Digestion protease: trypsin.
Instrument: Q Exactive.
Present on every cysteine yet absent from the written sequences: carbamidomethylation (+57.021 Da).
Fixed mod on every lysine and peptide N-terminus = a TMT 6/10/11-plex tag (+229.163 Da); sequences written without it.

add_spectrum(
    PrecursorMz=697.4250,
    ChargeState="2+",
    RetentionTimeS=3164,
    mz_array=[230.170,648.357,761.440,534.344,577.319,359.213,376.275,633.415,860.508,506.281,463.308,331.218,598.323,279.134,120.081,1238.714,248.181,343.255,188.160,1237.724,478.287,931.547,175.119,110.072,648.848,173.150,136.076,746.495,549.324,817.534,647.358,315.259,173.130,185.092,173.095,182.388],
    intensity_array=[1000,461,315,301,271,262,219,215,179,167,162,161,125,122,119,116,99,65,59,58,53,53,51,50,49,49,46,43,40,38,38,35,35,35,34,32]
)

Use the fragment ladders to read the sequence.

Precursor (2+) at m/z 697.4250: neutral mass 1392.835 Da.

y ions: C-terminus first, starting mass water plus a proton (19.018):
y1 376.275: +357.257 = K(+229.16)
y2 463.308: +87.033 = S
y3 534.344: +71.036 = A
y4 633.415: +99.071 = V
y5 746.495: +113.080 = L/I
y6 817.534: +71.039 = A
Step from the last y ion to MH+: 576.31 = a gap of unknown composition

b-ion series, N-terminus onward, starting at 1.007 (a proton):
b1 359.213: +358.206 = E with the terminal +229.16
b2 506.281: +147.068 = F
b3 577.319: +71.038 = A
b4 648.357: +71.038 = A
b5 761.440: +113.083 = L/I
b6 860.508: +99.068 = V
b7 931.547: +71.039 = A
Interval from the last b ion to the full peptide (MH+ less H2O): 444.29 = a gap, perhaps K(+229.16) + S

Peptide matched to the spectrum: EFAALVASK, computed mass 1392.838 Da. The mass differences alone cannot distinguish L from I.

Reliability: firm
Matched peaks: 376.275 -> y1, 463.308 -> y2, 534.344 -> y3, 633.415 -> y4, 746.495 -> y5, 817.534 -> y6, 359.213 -> b1, 506.281 -> b2, 577.319 -> b3, 648.357 -> b4, 761.440 -> b5, 860.508 -> b6, 931.547 -> b7, 331.218 -> a1, 478.287 -> a2, 549.324 -> a3, 120.081 -> imm F, 230.170 -> intact tag